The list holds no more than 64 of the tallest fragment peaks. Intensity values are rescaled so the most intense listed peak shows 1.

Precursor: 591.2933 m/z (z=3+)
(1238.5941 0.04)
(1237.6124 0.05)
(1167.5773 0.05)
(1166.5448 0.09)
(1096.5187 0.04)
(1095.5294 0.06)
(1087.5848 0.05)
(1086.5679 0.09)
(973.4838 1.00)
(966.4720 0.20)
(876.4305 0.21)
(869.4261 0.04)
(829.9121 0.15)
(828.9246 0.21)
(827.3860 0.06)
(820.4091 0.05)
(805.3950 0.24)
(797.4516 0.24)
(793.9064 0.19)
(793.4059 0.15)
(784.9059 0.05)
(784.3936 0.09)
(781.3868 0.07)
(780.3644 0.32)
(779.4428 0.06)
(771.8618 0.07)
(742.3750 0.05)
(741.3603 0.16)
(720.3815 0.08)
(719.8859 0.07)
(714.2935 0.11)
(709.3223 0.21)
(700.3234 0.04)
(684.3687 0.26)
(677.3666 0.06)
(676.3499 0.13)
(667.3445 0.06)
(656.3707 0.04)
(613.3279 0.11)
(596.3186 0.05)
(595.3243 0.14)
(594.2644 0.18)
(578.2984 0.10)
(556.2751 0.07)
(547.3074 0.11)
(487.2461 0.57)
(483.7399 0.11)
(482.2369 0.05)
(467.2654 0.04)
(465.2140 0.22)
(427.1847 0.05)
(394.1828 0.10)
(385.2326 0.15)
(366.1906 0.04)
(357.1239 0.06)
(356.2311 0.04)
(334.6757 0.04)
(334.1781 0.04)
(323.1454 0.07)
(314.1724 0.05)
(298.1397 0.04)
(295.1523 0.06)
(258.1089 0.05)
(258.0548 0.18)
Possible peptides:
1. LVAGGHAAEPQYIC[Carbamidomethyl]ASK, probability 90%
PTMs: carbamidomethylation on C14 | Elemental formula: C77H122N22O24S | Theoretical neutral mass: 1770.8723 Da | Error: -8.0 ppm | Backbone bonds with an ion: 10 of 16 | Protein: Uncharacterized protein (MXAN_7136, Q1CWH4) | Neutral mass: 1770.858 Da
Peak annotations: 298.1397 internal-AEP, 323.1454 internal-AGGH, 465.2140 y4, 483.7399 y8^2, 578.2984 y5, 677.3666 b8, 741.3603 y6, 771.8618 y15-NH3^2, 780.3644 y15^2, 829.9121 y16^2, 869.4261 y7, 966.4720 y8, 1095.5294 y9, 1166.5448 y10, 1237.6124 y11
Probable second peptide in the scan: LAEQNKIPAEESEAIK/3 at m/z 590.65, with 314.1724 b3, 547.3074 y5, 556.2751 b5, 676.3499 y6, 684.3687 b6, 797.4516 b7, 805.3950 y7, 876.4305 y8, 973.4838 y9, 1086.5679 y10

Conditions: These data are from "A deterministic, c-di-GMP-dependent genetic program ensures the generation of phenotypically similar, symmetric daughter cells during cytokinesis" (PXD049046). The sample originates from Myxococcus xanthus. Conditions of this sample: material: cells; treatment: biotin 100 µM and cephalexin 35 µg/ml; time: 4 h; medium: 1% CTT liquid medium; extract: streptavidin enrichment of biotinylated proteins, on-bead tryptic digest. The protein sample was treated with trypsin for digestion. Instrument used: Orbitrap Exploris 480. Fragmentation used: HCD.